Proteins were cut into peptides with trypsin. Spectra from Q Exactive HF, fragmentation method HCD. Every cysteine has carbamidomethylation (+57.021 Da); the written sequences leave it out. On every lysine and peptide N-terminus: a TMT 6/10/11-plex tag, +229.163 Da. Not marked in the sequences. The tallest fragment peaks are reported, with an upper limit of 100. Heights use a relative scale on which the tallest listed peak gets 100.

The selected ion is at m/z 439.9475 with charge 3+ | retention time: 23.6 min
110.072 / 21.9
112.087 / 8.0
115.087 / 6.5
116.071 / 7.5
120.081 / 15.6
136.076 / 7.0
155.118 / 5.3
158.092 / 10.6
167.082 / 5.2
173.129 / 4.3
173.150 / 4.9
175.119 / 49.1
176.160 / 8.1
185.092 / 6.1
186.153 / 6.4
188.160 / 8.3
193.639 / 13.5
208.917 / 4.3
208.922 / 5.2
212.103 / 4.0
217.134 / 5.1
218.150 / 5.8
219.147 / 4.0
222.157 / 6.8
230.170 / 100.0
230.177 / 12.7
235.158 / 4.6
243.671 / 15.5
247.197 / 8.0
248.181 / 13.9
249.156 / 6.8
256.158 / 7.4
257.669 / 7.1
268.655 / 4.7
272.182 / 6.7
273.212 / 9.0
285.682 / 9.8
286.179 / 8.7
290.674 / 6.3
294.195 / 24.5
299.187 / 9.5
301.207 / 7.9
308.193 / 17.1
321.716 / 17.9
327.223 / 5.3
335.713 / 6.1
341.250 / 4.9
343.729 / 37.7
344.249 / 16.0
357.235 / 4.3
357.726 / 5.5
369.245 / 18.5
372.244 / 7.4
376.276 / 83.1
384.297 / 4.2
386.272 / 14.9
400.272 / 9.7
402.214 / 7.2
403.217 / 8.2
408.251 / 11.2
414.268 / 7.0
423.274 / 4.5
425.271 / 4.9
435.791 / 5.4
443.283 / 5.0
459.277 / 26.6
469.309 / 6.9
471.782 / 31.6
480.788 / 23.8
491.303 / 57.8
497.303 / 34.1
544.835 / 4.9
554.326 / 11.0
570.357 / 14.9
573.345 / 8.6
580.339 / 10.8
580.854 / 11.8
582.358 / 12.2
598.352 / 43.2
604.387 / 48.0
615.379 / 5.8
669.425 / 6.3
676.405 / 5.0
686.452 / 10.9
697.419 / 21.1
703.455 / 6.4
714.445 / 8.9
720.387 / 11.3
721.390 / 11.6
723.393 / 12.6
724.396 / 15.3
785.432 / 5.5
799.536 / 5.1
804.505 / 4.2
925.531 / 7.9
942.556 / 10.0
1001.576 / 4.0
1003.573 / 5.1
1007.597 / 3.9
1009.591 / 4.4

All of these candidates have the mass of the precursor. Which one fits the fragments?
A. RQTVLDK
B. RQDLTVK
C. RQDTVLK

(A)
Series b and y, matched ions: 15 for A, 7 for B and 7 for C.

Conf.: very strong
Peak labels: y1 +K at 376.276; y2 +D at 491.303; y3 +L at 604.387; y4 +V at 703.455; y4³⁺ at 235.158; y5 +T at 804.505; b1 +R at 386.272; b1²⁺ at 193.639; b2²⁺ +Q at 257.669; b3 +T at 615.379; b3²⁺ at 308.193; b4 +V at 714.445; b4²⁺ at 357.726; b5²⁺ +L at 414.268; b6 +D at 942.556; b6²⁺ at 471.782; b2-NH3 at 497.303; b2-NH3²⁺ at 249.156; b3-NH3 at 598.352; b3-H2O²⁺ at 299.187; b4-NH3 at 697.419; b6-NH3 at 925.531; a4 at 686.452; R-NH3 immonium at 112.087; tag ion at 230.170